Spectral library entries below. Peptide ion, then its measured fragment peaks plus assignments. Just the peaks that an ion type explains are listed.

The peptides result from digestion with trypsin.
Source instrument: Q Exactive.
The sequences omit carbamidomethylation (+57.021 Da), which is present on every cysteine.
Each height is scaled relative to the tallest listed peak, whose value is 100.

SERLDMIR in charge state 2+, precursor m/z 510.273
104.053,6 (immonium M)
112.088,6 (immonium R-NH3)
175.119,35 (y1)
189.087,15 (a2)
217.082,10 (b2)
271.177,4 (y2-NH3)
315.177,8 (y5-H2O^2)
419.246,21 (y3)
534.270,9 (y4)
601.295,35 (b5)
647.358,11 (y5)
732.335,20 (b6)
786.425,7 (y6-NH3)
803.456,12 (y6)
1019.532,100 (p)
Match confidence: near certain

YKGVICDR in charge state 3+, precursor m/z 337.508
112.087,8 (immonium R-NH3)
133.043,26 (immonium C(cam))
136.076,74 (immonium Y)
175.119,98 (y1)
273.120,13 (y2-NH3)
275.139,7 (b2-NH3)
285.191,9 (internal KGV)
290.146,22 (y2)
292.166,17 (b2)
349.186,10 (b3)
420.262,12 (a4)
433.147,19 (y3-NH3)
448.253,8 (b4)
450.177,100 (y3)
561.332,33 (b5)
563.260,9 (y4)
Match confidence: near certain

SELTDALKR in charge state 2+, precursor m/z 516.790
102.055,17 (immonium E)
175.119,53 (y1)
189.088,74 (a2)
217.082,85 (b2)
487.337,53 (y4)
602.362,32 (y5)
703.413,100 (y6)
816.492,48 (y7)
Match confidence: near certain

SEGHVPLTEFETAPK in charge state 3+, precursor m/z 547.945
102.056,33 (immonium E)
110.072,29 (immonium H)
120.081,61 (immonium F)
129.103,24 (y1-H2O)
130.087,11 (y1-NH3)
147.113,24 (y1)
167.094,9 (internal GH-CO)
189.087,15 (a2)
195.089,21 (internal GH)
226.156,22 (y2-H2O)
244.166,100 (y2)
249.124,11 (internal EF-CO)
277.119,12 (internal EF)
294.156,16 (internal GHV)
315.204,16 (y3)
360.157,14 (internal TEF-H2O)
378.167,10 (internal TEF)
383.169,23 (a4)
411.163,48 (b4)
416.251,21 (y4)
482.237,30 (a5)
510.232,61 (b5)
527.281,10 (y5-H2O)
545.296,15 (y5)
607.283,11 (b6)
692.366,45 (y6)
720.372,11 (b7)
821.409,14 (b8)
Match confidence: near certain

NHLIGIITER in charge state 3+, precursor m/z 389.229
110.072,32 (immonium H)
158.093,8 (y1-NH3)
175.119,51 (y1)
203.103,10 (internal TE-CO)
231.098,9 (internal TE)
235.083,36 (b2-NH3)
252.110,95 (b2)
304.163,11 (y2)
348.168,7 (b3-NH3)
365.194,40 (b3)
405.212,100 (y3)
518.296,46 (y4)
535.300,23 (b5)
Match confidence: near certain